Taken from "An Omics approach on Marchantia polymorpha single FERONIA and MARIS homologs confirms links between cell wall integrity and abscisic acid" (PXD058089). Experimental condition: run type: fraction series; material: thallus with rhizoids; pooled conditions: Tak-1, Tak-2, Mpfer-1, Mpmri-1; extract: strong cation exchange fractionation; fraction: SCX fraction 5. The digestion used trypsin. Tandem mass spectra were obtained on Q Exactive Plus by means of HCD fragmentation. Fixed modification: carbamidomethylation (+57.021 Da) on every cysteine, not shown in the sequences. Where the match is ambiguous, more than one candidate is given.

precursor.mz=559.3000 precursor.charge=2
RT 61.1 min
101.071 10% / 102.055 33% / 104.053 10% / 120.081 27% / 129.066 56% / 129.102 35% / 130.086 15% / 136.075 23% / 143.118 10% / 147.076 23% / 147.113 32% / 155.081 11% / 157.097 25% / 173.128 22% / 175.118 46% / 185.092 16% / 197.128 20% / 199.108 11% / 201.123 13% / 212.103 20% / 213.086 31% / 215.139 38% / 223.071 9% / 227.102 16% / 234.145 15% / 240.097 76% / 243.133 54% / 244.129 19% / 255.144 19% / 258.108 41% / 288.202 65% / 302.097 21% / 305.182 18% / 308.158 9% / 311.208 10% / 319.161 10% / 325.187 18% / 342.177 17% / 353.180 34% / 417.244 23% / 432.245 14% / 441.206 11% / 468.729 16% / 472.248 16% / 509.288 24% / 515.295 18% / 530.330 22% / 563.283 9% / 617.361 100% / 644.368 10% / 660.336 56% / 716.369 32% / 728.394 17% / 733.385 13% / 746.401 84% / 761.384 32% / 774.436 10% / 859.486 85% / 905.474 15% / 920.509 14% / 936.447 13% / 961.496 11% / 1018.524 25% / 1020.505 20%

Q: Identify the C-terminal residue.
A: Lysine (K)

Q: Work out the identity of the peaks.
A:
147.11: y1 +K
319.16: y3 +GD
432.25: y4 +L
563.28: y5 +M
660.34: y6 +P
761.38: y7 +T
961.50: y9 +SL
1018.52: y10 +G
157.10: b2 +VG
244.13: b3 +S
130.09: y1-NH3
472.25: y9-H2O²⁺
129.10: a2
104.05: immonium M

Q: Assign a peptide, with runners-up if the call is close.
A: VGSLTPMLGDK (prob. 0.99)

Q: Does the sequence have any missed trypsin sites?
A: No, none.

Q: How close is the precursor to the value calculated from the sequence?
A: The error is +0.5 ppm, given a calculated m/z of 559.2997.

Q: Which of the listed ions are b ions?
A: b2 and b3.